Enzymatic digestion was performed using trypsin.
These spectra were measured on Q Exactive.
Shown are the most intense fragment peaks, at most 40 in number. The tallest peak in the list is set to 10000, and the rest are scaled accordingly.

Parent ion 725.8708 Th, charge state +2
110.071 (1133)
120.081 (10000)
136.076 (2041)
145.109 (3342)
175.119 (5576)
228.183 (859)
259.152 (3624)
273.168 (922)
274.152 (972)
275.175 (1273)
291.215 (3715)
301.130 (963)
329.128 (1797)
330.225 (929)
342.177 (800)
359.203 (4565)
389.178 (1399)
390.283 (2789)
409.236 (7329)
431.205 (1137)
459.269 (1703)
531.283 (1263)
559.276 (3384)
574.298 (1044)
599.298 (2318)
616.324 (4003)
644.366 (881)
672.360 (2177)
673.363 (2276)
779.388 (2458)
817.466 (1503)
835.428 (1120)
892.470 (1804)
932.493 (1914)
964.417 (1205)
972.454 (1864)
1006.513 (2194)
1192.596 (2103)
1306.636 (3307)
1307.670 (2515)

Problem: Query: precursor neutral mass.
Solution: The expression (m/z − 1.00728) × 2 evaluates to 1449.727 Da.

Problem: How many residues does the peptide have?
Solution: The peptide has 10 residues.

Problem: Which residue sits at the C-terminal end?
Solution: That is arginine (R).

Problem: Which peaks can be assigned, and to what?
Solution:
175.119 → y1
616.324 → y5
259.152 → b1
559.276 → b3
145.109 → intact tag
779.388 → y6
599.298 → y5-NH3
1006.513 → y8
672.360 → b4
1192.596 → y9
136.076 → imm Y
892.470 → y7
329.128 → internal-PAC[Carbamidomethyl]
531.283 → a3
431.205 → y3-NH3
835.428 → b5
644.366 → a4

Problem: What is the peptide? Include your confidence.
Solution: {"[iTRAQ4plex]-NWNLYPAC[Carbamidomethyl]LR": "99%"}

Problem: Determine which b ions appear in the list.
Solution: b1, b3, b4 and b5.

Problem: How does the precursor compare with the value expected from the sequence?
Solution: Calculation gives m/z 725.8727, hence an error of -2.6 ppm.

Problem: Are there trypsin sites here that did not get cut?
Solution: None present.